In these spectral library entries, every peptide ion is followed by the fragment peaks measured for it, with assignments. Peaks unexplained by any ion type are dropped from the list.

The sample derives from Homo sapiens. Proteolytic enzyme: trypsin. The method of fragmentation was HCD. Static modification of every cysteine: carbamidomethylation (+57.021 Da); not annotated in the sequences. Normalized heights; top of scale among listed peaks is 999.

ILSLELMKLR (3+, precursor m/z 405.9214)
102.06; 93 <immonium E>
175.12; 385 <y1>
199.18; 999 <a2>
227.18; 314 <b2>
288.20; 284 <y2>
296.20; 65 <b3-H2O>
330.17; 52 <internal-SLE>
330.72; 80 <y5 2+>
386.23; 190 <y6-H2O 2+>
395.24; 204 <y6 2+>
416.30; 310 <y3>
443.25; 171 <internal-LSLE>
451.78; 240 <y7 2+>
495.30; 942 <y8 2+>
542.83; 62 <y9-H2O 2+>
547.34; 512 <y4>
551.84; 287 <y9 2+>
660.42; 508 <y5>
772.44; 62 <y6-NH3>
789.47; 731 <y6>
989.58; 172 <y8>
Estimated confidence: very strong

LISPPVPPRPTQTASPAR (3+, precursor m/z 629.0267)
157.10; 164 <internal-SP-CO>
157.11; 11 <y1-H2O>
167.08; 11 <internal-SP-H2O>
167.12; 14 <internal-PP-CO>
169.10; 40 <internal-PA>
169.13; 103 <internal-PV-CO>
175.12; 59 <y1>
185.09; 109 <internal-SP>
195.11; 21 <internal-PP>
197.13; 67 <internal-PV>
199.18; 220 <a2>
201.12; 14 <internal-IS>
227.18; 109 <b2>
264.13; 20 <internal-SPP-H2O>
282.15; 73 <internal-SPP>
294.18; 56 <internal-PPV>
314.21; 20 <b3>
351.21; 14 <internal-PPR>
381.21; 33 <internal-SPPV>
413.21; 11 <y4-NH3>
430.24; 17 <y4>
524.63; 432 <y15 3+>
524.96; 486 <y15 3+ iso1>
591.32; 53 <y11 2+>
631.34; 138 <y12-NH3 2+>
639.85; 895 <y12 2+>
689.39; 165 <y13 2+>
729.40; 12 <y14-NH3 2+>
737.91; 999 <y14 2+>
777.92; 18 <y15-NH3 2+>
786.44; 295 <y15 2+>
821.45; 14 <y16-NH3 2+>
829.95; 536 <y16 2+>
928.49; 78 <y9>
1164.61; 15 <y11-NH3>
1261.67; 72 <y12-NH3>
Estimated confidence: very strong